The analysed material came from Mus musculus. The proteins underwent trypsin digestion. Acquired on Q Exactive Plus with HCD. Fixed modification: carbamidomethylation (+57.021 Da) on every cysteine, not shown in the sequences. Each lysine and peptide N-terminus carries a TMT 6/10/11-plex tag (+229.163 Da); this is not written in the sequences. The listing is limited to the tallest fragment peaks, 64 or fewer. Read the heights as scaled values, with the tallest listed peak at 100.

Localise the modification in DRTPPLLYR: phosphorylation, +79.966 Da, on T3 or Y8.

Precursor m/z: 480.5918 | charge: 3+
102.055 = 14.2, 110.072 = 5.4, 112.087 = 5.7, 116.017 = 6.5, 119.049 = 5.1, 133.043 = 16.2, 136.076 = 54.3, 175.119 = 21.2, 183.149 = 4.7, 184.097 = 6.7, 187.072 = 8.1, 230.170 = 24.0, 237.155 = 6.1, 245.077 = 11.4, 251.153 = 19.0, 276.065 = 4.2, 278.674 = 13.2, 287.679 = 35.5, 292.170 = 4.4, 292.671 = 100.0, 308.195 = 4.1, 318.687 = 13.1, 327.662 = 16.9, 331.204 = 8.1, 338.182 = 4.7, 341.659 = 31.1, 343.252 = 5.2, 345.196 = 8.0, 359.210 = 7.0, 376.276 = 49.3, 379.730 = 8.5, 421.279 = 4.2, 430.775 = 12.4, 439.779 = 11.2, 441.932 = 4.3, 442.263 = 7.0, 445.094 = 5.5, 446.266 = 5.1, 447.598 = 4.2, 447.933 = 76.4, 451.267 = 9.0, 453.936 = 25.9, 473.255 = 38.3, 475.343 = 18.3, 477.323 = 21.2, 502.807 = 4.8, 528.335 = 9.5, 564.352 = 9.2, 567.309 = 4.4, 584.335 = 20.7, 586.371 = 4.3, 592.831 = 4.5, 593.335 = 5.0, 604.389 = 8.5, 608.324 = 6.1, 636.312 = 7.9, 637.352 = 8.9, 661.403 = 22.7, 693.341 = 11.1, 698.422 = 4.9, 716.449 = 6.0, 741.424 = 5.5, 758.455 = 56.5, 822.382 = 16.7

A fit to b3^2 at 341.659, y5 at 661.403 and y6 at 758.455 is obtained with T3 and not with Y8. DRT(+79.97)PPLLYR, modified at T3.

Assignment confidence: 99%
Ion assignments:
112.087: Imm-R-NH3
136.076: Imm-Y
175.119: y1
230.170: whole tag
251.153: b2^2
292.671: b3-H3PO4^2
308.195: internal PPL
331.204: y5^2
338.182: y2
341.659: b3^2
345.196: b1
379.730: y6^2
421.279: internal PPLL
446.266: b6-H3PO4^2
447.933: p-H3PO4^3
451.267: y3
502.807: b7-H3PO4^2
564.352: y4
584.335: b3-H3PO4
661.403: y5
741.424: y6-NH3
758.455: y6